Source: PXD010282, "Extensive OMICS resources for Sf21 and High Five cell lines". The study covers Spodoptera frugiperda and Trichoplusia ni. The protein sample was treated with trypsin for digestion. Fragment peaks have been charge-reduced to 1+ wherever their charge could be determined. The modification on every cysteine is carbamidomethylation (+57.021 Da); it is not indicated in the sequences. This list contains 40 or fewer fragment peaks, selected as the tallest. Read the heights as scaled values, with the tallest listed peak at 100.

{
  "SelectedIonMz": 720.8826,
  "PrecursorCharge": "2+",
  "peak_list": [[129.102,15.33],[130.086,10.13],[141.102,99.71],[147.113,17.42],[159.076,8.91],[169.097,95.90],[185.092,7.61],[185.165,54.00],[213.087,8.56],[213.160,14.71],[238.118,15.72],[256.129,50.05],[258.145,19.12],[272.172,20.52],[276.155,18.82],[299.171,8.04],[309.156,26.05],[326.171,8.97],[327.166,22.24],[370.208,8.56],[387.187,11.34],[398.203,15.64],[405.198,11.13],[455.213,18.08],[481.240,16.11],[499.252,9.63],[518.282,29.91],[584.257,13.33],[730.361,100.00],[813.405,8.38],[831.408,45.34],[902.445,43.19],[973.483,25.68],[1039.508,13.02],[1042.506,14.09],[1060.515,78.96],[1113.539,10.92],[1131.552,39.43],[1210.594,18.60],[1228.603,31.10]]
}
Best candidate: LVPASAATPDLEEK, firm
Calculated mass: 1439.7508 Da | Measured neutral mass: 1439.751 Da | Stretches of unproven order: L1-V2, P9-D10
Peaks accounted for: 730.361: y6; 141.102: internal-PA-CO; 169.097: internal-PA; 1060.515: y10; 185.165: a2; 256.129: internal-PAS; 831.408: y7; 902.445: y8; 1131.552: y11; 1228.603: y12; 518.282: y4; 973.483: y9; 327.166: internal-PASA; 258.145: y2-H2O; 276.155: y2; 1210.594: y12-H2O; 455.213: internal-PDLE; 147.113: y1; 238.118: internal-PAS-H2O; 398.203: internal-PASAA; 129.102: y1-H2O; 213.160: b2; 1042.506: y10-H2O; 584.257: internal-PDLEE; 387.187: y3-H2O; 405.198: y3; 1113.539: y11-H2O; 130.086: y1-NH3; 499.252: internal-PASAAT; 326.171: internal-PDL; 159.076: internal-AS; 213.087: internal-PD; 813.405: y7-H2O; 185.092: internal-PD-CO